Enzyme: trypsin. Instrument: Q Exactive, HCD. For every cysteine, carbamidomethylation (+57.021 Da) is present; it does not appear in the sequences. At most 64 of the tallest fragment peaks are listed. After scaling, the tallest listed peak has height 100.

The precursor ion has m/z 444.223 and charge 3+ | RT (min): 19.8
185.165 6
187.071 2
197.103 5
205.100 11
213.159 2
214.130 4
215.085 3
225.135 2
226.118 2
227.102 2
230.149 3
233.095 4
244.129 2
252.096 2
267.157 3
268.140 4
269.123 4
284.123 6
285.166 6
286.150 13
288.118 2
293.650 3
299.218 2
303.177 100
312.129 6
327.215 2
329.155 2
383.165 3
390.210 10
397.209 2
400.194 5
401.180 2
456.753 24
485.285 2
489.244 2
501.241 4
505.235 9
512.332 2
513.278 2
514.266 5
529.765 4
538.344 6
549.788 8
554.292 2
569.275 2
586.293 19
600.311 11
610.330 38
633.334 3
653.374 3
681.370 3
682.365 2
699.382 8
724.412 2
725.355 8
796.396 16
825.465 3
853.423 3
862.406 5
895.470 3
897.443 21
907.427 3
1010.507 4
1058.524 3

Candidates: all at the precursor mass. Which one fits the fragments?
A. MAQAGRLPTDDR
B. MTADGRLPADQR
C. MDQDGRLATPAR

Choice B (MTADGRLPADQR). Matched b and y ions by option: 1 for A, 10 for B and 1 for C.

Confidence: high, 99%
Peak assignments: internal-AD at 187.07 | a2 at 205.10 | internal-GR at 214.13 | b2-18 at 215.09 | b2 at 233.10 | internal-PAD at 284.12 | y2-18 at 285.17 | y2-17 at 286.15 | internal-TAD at 288.12 | y5^2 at 293.65 | y2 at 303.18 | internal-GRL at 327.22 | internal-DGR at 329.16 | internal-LPAD at 397.21 | y3-18 at 400.19 | y3-17 at 401.18 | y8^2 at 456.75 | y4 at 489.24 | y9^2 at 514.27 | y10^2 at 549.79 | y5-17 at 569.28 | y5 at 586.29 | y11^2 at 600.31 | y6-18 at 681.37 | y6 at 699.38 | y8-17 at 895.47 | y9-17 at 1010.51